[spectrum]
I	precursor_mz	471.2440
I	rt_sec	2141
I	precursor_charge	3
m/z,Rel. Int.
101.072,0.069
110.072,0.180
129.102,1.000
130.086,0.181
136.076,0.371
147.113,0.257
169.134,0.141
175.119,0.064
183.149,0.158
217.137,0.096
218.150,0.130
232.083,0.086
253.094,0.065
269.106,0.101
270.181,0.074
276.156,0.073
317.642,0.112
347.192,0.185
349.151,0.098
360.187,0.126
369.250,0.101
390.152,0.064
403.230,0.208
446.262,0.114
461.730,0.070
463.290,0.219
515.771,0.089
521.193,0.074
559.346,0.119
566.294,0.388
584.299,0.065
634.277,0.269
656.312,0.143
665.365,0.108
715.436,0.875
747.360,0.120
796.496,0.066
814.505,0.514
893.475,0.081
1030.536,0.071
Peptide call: IMHHDLVYGQAK, 99%
PTMs: none; From protein: Putative xylanase (PBR_0286, D8DV07); Position in protein: 357-368; Precursor neutral mass: 1410.710 Da; Order taken from the database: I1-M2, G9-Q10
Fragment ions:
101.072	imm(Q)
110.072	imm(H)
129.102	y_1-H2O
130.086	y_1-NH3
136.076	imm(Y)
147.113	y_1
217.137	a_2
218.150	y_2
317.642	b_5++
349.151	int. YGQ
390.152	int. HHD
403.230	y_4
515.771	y_9++
521.193	int. MHHD
566.294	y_5
584.299	y_10++
634.277	b_5
665.365	y_6
747.360	b_6
893.475	y_8
1030.536	y_9
Apparently also in the isolation window: KVGVLVAEK (2+, m/z 471.80): y_2 276.156, y_3 347.192, y_4 446.262, y_5 559.346, y_7 715.436, b_8 796.496, y_8 814.505

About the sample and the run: Material from Segatella baroniae B14 was analysed. The sample: strain: B14; material: cells; medium: M2-B. The peptides come from proteins digested with trypsin. Instrument: Q Exactive HF (fragmentation by HCD).